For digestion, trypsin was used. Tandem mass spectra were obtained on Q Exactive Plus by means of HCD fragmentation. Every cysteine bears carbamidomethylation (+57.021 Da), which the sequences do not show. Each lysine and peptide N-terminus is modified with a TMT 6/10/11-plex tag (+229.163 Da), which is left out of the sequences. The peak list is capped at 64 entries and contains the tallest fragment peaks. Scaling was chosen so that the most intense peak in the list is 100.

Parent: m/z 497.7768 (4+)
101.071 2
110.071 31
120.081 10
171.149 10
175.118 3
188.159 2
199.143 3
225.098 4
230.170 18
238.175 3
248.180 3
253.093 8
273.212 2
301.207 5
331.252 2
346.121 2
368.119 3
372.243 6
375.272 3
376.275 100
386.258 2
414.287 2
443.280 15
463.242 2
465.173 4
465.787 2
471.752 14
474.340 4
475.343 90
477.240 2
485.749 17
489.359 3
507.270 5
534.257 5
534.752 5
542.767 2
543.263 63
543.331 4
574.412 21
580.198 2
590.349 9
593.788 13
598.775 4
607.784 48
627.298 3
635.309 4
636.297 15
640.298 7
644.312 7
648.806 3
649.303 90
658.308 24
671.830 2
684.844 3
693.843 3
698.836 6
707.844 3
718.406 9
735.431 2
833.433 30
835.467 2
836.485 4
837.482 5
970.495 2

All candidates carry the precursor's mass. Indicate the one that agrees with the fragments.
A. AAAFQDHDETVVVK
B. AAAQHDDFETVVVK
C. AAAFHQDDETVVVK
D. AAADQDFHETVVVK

Answer: A
Matched b and y ions: 16 for A, 11 for B, 14 for C and 11 for D.

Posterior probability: 99%
Fragment annotation:
- Imm-Q, 101.07
- Imm-H, 110.07
- Imm-F, 120.08
- int(VV-CO), 171.15
- int(VV), 199.14
- int(DH-CO), 225.10
- tag ion, 230.17
- y2^2, 238.18
- int(DH), 253.09
- a1, 273.21
- b1, 301.21
- int(DET), 346.12
- int(DHD), 368.12
- b2, 372.24
- y1, 376.28
- b3, 443.28
- y2, 475.34
- b7-NH3^2, 477.24
- b7^2, 485.75
- b8-H2O^2, 534.26
- b8-NH3^2, 534.75
- b8^2, 543.26
- y3, 574.41
- b4, 590.35
- b9-H2O^2, 598.78
- b9^2, 607.78
- b10-H2O^2, 649.30
- b10^2, 658.31
- b11-H2O^2, 698.84
- b11^2, 707.84
- b5, 718.41
- b6, 833.43
- b7, 970.50